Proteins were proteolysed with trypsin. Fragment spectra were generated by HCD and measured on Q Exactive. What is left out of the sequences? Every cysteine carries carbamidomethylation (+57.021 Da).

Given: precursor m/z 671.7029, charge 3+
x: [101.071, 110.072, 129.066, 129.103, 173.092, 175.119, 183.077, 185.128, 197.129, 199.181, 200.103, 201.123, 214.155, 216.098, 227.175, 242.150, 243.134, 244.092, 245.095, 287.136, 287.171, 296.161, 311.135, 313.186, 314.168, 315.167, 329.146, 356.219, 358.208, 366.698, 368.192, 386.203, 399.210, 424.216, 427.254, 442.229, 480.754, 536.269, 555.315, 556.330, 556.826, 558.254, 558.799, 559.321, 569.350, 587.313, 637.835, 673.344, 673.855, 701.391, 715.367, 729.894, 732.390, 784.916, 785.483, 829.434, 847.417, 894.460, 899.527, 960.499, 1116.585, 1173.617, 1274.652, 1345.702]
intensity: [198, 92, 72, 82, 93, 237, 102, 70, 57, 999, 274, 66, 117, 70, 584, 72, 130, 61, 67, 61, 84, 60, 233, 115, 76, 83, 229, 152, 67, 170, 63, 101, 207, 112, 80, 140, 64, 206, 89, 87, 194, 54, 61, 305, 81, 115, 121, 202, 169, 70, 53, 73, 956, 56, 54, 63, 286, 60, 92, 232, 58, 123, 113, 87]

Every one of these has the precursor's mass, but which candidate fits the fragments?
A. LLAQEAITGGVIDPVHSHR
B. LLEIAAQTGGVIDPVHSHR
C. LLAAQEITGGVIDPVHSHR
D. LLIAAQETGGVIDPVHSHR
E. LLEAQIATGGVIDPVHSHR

E, i.e. LLEAQIATGGVIDPVHSHR. Ion types: b and y; matched: 18 for A, 18 for B, 16 for C, 16 for D and 23 for E.

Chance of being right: 99%
Identified fragments:
  101.071 imm Q
  110.072 imm H
  173.092 internal AT
  175.119 y1
  185.128 internal IA
  197.129 internal PV
  199.181 a2
  200.103 internal AQ
  214.155 internal QI-CO
  216.098 internal TGG
  227.175 b2
  242.150 internal QI
  243.134 internal LE
  287.136 internal ATGG
  296.161 internal LEA-H2O
  311.135 internal EAQ-H2O
  313.186 internal AQI
  314.168 internal LEA
  315.167 internal TGGV
  329.146 internal EAQ
  356.219 b3
  366.698 y6++
  399.210 y3
  424.216 y7++
  427.254 b4
  442.229 internal LEAQ
  480.754 y8++
  536.269 y4
  555.315 b5
  558.799 y10++
  587.313 y11++
  637.835 y12++
  673.344 y13++
  715.367 y6-NH3
  729.894 y14++
  732.390 y6
  784.916 y15-H2O++
  829.434 y16++
  847.417 y7
  960.499 y8
  1116.585 y10
  1173.617 y11
  1274.652 y12
  1345.702 y13
Likely also present: ISDQNIIPSVTR/2 at m/z 671.87, with b2 201.123, b5 558.254, y5 559.321, y7 785.483, y8 899.527